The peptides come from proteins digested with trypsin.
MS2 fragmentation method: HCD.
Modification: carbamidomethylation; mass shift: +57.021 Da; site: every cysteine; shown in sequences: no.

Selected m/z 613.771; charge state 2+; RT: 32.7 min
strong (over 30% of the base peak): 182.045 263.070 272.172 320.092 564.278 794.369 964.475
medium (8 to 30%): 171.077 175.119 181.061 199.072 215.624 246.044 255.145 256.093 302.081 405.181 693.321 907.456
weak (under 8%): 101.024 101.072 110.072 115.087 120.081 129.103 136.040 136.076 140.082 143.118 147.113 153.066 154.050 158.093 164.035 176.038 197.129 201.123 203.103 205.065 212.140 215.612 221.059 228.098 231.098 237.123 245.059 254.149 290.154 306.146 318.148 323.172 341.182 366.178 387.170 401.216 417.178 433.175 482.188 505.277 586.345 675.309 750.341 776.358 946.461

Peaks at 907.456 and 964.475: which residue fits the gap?
The residue mass of glycine (G) is 57.021, which matches the gap of 57.019.

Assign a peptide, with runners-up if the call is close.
{"DM[Oxidation]GITEYEPR": 0.99}

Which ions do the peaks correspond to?
Imm-Y = 136.08, y1-NH3 = 158.09, y1 = 175.12, b2-CH4SO = 199.07, int TE-CO = 203.10, int M[Oxidation]G = 205.07, int TE = 231.10, b2-H2O = 245.06, y2-NH3 = 255.15, b3-CH4SO = 256.09, b2 = 263.07, y2 = 272.17, b3-H2O = 302.08, int M[Oxidation]GI = 318.15, b3 = 320.09, y3 = 401.22, a4 = 405.18, b4 = 433.18, y4 = 564.28, y5-H2O = 675.31, y5 = 693.32, y6-H2O = 776.36, y6 = 794.37, y7 = 907.46, y8-H2O = 946.46, y8 = 964.48

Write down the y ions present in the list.
y1, y2, y3, y4, y5, y6, y7 and y8.

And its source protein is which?
Transcription initiation factor TFIID subunit 9B (TAF9B, Q9HBM6, Homo sapiens), residues 25 to 34 (other genes whose proteins hold it: 2).